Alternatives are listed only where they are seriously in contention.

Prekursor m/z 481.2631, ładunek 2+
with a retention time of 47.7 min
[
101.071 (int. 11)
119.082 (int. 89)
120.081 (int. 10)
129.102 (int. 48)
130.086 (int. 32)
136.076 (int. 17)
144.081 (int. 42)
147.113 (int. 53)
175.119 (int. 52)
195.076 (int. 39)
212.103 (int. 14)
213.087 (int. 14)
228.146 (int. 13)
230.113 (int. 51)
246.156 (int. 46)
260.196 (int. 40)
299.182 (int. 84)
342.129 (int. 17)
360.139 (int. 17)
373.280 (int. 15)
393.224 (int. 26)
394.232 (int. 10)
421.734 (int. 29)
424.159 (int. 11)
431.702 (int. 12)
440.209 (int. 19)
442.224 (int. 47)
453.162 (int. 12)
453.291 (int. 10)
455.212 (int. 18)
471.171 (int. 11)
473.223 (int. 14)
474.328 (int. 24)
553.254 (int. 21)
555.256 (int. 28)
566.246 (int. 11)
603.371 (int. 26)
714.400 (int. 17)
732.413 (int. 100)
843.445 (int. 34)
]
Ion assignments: {"147.113": "y1+", "260.196": "y2+", "373.280": "y3+", "474.328": "y4+", "603.371": "y5+", "732.413": "y6+", "230.113": "b2+", "129.102": "y1-H2O+", "130.086": "y1-NH3+", "714.400": "y6-H2O+", "843.445": "y7-NH3+", "421.734": "y7-H2O++", "212.103": "b2-H2O+", "213.087": "b2-NH3+", "342.129": "b3-NH3+", "471.171": "b4-NH3+", "360.139": "EET internal", "473.223": "EETL internal", "101.071": "imm Q"}
Assignment: TQEETLLK 0.99
PTMs: none
Molecular formula: C41H72N10O16
Theoretical neutral mass: 960.5128 Da
Share of listed intensity explained: 48%
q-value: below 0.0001
Species: Mus musculus
Order not shown by the fragments: T1-Q2

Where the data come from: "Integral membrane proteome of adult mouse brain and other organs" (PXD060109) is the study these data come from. The specimen is from Mus musculus. Conditions of this sample: genotype: wild type; material: skeletal muscle; extract: integral membrane fraction (carbonate-extracted); time: adult. Peptides were generated by digestion with trypsin.